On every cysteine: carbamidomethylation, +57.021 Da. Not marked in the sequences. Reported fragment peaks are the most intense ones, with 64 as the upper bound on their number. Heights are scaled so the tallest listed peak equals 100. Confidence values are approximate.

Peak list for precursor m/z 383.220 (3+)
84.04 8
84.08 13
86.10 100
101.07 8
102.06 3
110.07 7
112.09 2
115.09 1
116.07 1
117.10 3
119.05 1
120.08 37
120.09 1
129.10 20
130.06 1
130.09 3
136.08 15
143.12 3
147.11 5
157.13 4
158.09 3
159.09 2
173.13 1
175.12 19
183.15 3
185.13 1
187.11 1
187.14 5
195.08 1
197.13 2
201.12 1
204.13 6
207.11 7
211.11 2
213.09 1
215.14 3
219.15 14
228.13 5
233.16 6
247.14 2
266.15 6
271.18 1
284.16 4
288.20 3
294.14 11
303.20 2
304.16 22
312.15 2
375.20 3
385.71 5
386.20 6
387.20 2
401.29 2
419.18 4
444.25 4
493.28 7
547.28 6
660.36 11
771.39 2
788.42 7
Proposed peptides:
- IFVQLKDER	99%
Mods: none; Monoisotopic mass: 1146.6397 Da; Bonds covered: 7 of 8; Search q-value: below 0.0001; Order not shown by the fragments: I1-F2
Identified fragments: 86.10 = imm L/I, 120.08 = imm F, 304.16 = y2, 175.12 = y1, 219.15 = int. FV-CO, 84.08 = imm K-NH3, 660.36 = y5, 101.07 = imm Q, 84.04 = imm E-H2O, 788.42 = y6, 233.16 = a2, 386.20 = y6-NH3++, 547.28 = y4, 228.13 = int. VQ, 385.71 = y6-H2O++, 444.25 = y7++, 419.18 = y3, 158.09 = y1-NH3, 102.06 = imm E, 375.20 = int. FVQ, 771.39 = y6-NH3, 247.14 = int. FV, 112.09 = imm R-NH3

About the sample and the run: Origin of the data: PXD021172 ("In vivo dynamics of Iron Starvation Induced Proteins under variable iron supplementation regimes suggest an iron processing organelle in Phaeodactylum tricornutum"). The sample comes from Phaeodactylum tricornutum. Sample details: material: cells. The protease used was trypsin. The data come from Q Exactive Plus.